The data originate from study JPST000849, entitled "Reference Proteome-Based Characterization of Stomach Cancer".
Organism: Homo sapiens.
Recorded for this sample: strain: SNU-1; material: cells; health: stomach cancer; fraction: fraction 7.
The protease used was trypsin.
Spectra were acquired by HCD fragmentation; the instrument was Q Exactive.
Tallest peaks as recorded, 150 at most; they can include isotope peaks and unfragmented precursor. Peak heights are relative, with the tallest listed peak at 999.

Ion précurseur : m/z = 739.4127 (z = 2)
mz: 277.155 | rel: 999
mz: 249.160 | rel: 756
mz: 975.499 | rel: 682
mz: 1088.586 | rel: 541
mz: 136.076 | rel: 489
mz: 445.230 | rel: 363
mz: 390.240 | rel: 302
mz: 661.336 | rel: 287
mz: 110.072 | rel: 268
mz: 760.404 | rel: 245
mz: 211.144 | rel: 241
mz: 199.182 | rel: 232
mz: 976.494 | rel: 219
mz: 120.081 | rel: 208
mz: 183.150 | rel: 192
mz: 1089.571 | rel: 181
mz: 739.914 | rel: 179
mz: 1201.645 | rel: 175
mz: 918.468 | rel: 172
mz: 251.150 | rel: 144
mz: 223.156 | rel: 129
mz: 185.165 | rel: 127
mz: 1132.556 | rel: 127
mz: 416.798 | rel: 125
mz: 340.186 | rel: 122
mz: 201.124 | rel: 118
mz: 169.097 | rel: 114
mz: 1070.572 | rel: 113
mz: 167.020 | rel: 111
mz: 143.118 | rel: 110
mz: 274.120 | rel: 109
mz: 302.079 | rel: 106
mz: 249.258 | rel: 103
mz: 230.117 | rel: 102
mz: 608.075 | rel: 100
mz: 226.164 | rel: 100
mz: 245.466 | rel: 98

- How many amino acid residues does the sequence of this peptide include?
  Number of residues: 15.

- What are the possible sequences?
  YLILGSAVGGGYTAK(+8) (near certain, 99%)

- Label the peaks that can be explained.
  136.08 immonium Y | 226.16 y2+ | 249.16 a2+ | 277.16 b2+ | 390.24 b3+ | 661.34 y7+ | 760.40 y8+ | 918.47 y10+ | 975.50 y11+ | 976.49 y11+ isotope | 1070.57 y12-H2O+ | 1088.59 y12+ | 1201.65 y13+

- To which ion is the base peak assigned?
  m/z 277.155 = b2+; the first 2 residues (YL), charge 1+.

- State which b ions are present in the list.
  b2 and b3.

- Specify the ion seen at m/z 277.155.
  m/z 277.155 represents b2+, namely the first 2 residues (YL), charge 1+.

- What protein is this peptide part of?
  Dynamin-like GTPase OPA1, mitochondrial (OPA1, O60313), residues 102 to 116.